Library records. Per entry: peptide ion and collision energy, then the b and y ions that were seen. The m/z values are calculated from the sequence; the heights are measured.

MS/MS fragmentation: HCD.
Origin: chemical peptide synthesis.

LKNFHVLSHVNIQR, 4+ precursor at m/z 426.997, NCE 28
175.119 8 y1
242.186 3 b2
303.178 10 y2
315.190 3 y5 2+
320.682 9 b5 2+
356.229 6 b3
359.538 6 b9 3+
370.216 5 b6 2+
383.720 17 y6 2+
401.563 16 y10 3+
416.262 17 y3
426.758 7 b7 2+
430.575 7 b11 3+
450.586 8 y11 3+
468.270 8 b12 3+
470.274 1 b8 2+
483.778 25 y8 2+
488.600 43 y12 3+
530.305 75 y4
531.299 100 y13 3+
533.312 31 y9 2+
538.804 20 b9 2+
601.841 19 y10 2+
629.373 26 y5
640.357 12 b5
645.359 2 b11 2+
675.375 9 y11 2+
732.397 10 y12 2+
739.425 2 b6
766.432 5 y6
852.509 1 b7
853.464 9 y7
939.541 2 b8
966.548 6 y8
1065.616 2 y9

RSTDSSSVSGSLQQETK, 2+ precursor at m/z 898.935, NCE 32
147.113 36 y1
248.160 89 y2
377.203 19 y3
460.215 100 b4
505.262 42 y4
633.320 19 y5
820.380 80 b8
907.412 33 b9
964.433 34 b10
977.490 48 y9
1051.465 52 b11
1164.549 55 b12
1292.608 66 b13
1337.654 52 y13
1420.666 28 b14
1549.709 50 b15

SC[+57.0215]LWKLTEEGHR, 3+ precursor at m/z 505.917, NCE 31
156.593 4 y2 2+
175.119 26 y1
185.103 7 y3 2+
248.070 93 b2
249.625 4 y4 2+
312.178 9 y2
314.146 2 y5 2+
338.168 2 b5 2+
361.154 23 b3
364.670 9 y6 2+
369.199 46 y3
394.710 2 b6 2+
421.212 3 y7 2+
485.259 75 y8 2+
498.242 54 y4
547.233 10 b4
578.299 74 y9 2+
627.284 52 y5
634.841 92 y10 2+
675.328 3 b5
714.856 16 y11 2+
728.332 88 y6
788.412 11 b6
841.416 100 y7
889.460 3 b7
969.511 40 y8
1155.591 2 y9

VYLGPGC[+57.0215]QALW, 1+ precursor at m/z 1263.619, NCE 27
205.097 1 y1
263.139 2 b2
318.181 1 y2
433.245 2 b4
517.277 2 y4
587.319 6 b6
677.308 4 y5
747.349 17 b7
831.382 87 y7
875.408 30 b8
888.403 100 y8
946.445 72 b9
1001.487 48 y9
1059.529 64 b10
1164.551 5 y10

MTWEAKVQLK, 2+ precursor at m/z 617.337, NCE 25
147.113 20 y1
233.095 21 b2
260.197 16 y2
388.255 5 y3
419.175 5 b3
487.324 12 y4
501.293 100 y8 2+
548.217 12 b4
551.816 50 y9 2+
615.419 17 y5
619.254 7 b5
686.456 36 y6
815.499 38 y7
846.418 5 b7
974.476 10 b8
1001.578 41 y8
1087.560 13 b9
1102.625 4 y9

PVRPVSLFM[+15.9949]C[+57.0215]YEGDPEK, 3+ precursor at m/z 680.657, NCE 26
147.113 16 y1
197.128 10 b2
353.230 19 b3
373.208 100 y3
375.237 26 b7 2+
419.185 3 y7 2+
448.771 45 b8 2+
488.235 10 y4
499.200 16 y8 2+
522.289 68 b9 2+
545.257 48 y5
549.351 13 b5
572.718 42 y9 2+
602.304 26 b10 2+
636.383 23 b6
646.252 35 y10 2+
674.299 61 y6
683.836 16 b11 2+
748.357 16 b12 2+
749.467 100 b7
834.381 35 b14 2+
837.362 58 y7
844.371 3 y14 2+
896.535 68 b8
922.421 10 y15 2+
971.956 3 y16 2+
997.393 94 y8
1043.571 16 b9
1144.429 42 y9
1203.601 3 b10
1291.497 3 y10

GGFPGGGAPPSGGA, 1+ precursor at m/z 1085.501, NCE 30
291.130 2 y4
359.171 12 b4
388.183 59 y5
416.193 2 b5
601.273 4 b8
698.326 53 b9
727.337 100 y10
795.378 4 b10
882.410 5 b11
939.432 3 b12
996.453 2 b13

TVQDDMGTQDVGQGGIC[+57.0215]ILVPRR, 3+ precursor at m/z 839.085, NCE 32
175.119 12 y1
201.123 28 b2
214.640 6 y3 2+
329.182 9 b3
428.273 9 y3
444.209 4 b4
457.274 4 y7 2+
559.236 4 b5
570.837 11 y10 2+
634.866 3 y11 2+
663.377 27 y12 2+
712.911 64 y13 2+
770.425 29 y14 2+
834.454 23 y15 2+
884.978 19 y16 2+
913.489 100 y17 2+
979.009 63 y18 2+
1036.522 51 y19 2+
1094.036 73 y20 2+
1158.065 67 y21 2+
1207.599 4 y22 2+

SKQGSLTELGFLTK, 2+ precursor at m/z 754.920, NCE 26
147.113 13 y1
216.134 93 b2
248.160 29 y2
344.193 46 b3
361.245 16 y3
401.214 11 b4
488.246 5 b5
508.313 8 y4
565.334 28 y5
574.801 2 b11 2+
583.327 5 y11 2+
601.330 18 b6
631.343 1 b12 2+
647.356 31 y12 2+
678.419 22 y6
681.867 5 b13 2+
702.378 9 b7
711.404 24 y13 2+
807.461 20 y7
831.421 11 b8
908.509 45 y8
944.505 12 b9
1001.526 7 b10
1021.593 23 y9
1108.625 20 y10
1148.595 15 b11
1165.646 100 y11
1261.679 15 b12
1293.705 68 y12
1362.726 6 b13

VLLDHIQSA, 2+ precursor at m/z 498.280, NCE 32
177.087 46 y2
213.160 60 b2
305.146 5 y3
418.230 4 y4
555.289 11 y5
578.330 20 b5
670.315 14 y6
691.414 20 b6
783.400 100 y7
819.472 20 b7
896.484 33 y8

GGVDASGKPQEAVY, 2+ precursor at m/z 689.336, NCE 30
182.081 50 y1
214.119 35 b3
281.150 51 y2
329.146 54 b4
400.183 42 b5
487.215 23 b6
513.746 49 b11 2+
525.267 32 y10 2+
549.265 49 b12 2+
672.331 23 b8
706.341 22 y6
769.384 27 b9
891.457 42 y8
897.442 19 b10
978.489 38 y9
1026.485 25 b11
1049.526 22 y10
1097.522 100 b12
1164.553 18 y11
1196.591 26 b13

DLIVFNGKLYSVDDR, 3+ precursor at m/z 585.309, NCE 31
175.119 22 y1
229.118 100 b2
290.146 58 y2
342.202 40 b3
405.173 12 y3
441.271 5 b4
498.261 5 y8 2+
504.241 9 y4
526.772 12 y9 2+
583.794 33 y10 2+
591.273 40 y5
657.328 92 y11 2+
706.862 94 y12 2+
754.337 45 y6
763.404 53 y13 2+
867.421 39 y7
995.516 5 y8
1000.583 3 b9
1052.537 12 y9
1166.580 9 y10
1313.648 5 y11